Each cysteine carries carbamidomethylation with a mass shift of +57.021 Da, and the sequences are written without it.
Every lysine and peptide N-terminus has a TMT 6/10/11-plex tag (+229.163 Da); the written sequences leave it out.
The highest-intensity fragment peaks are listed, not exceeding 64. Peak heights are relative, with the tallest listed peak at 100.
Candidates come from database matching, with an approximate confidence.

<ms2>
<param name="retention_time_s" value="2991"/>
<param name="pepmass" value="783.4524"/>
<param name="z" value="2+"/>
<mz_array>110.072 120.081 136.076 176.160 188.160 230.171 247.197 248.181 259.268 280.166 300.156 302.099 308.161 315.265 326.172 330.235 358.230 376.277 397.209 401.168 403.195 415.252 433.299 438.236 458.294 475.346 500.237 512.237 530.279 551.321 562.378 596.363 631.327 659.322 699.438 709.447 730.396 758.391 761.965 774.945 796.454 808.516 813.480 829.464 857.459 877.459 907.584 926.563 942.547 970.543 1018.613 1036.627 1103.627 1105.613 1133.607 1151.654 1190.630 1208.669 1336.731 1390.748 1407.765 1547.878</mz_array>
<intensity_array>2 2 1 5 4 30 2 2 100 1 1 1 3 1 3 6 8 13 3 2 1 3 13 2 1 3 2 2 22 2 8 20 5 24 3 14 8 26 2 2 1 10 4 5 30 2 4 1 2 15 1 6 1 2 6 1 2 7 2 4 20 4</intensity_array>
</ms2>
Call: QGDEVVIYGK
Confidence in the match: high, 99%
Modified residues: only the fixed ones | Formula: C65[13C]8H118N14[15N]2O21 | Calculated monoisotopic mass: 1564.8867 Da | Error: +2.3 ppm | Explained intensity: 60% | Bond coverage: 9 of 9 | From protein: Alanine racemase 2 (alr2, P94494) | Taxon: Bacillus subtilis | Measured neutral mass: 1564.890 Da | Residues the ladder does not order: none
Marked peaks: immonium Y = 136.076, tag ion = 230.171, internal-GDE = 302.099, a1 = 330.235, b1 = 358.230, y1 = 376.277, internal-GDEV = 401.168, b2 = 415.252, y2 = 433.299, b3 = 530.279, y3 = 596.363, a4 = 631.327, b4 = 659.322, y4 = 709.447, a5 = 730.396, b5 = 758.391, prec-NH3++ = 774.945, y5 = 808.516, a6 = 829.464, b6 = 857.459, y6 = 907.584, a7 = 942.547, b7 = 970.543, y7-H2O = 1018.613, y7 = 1036.627, a8 = 1105.613, b8 = 1133.607, y8 = 1151.654, b9 = 1190.630, y9 = 1208.669

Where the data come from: Derived from Bacillus subtilis PY79. Conditions of this sample: strain: PY79; material: mature spores; extract: high pH reversed-phase peptide fraction; fraction: 3. Enzymatic digestion was performed using trypsin. Instrument for these spectra: Orbitrap Fusion.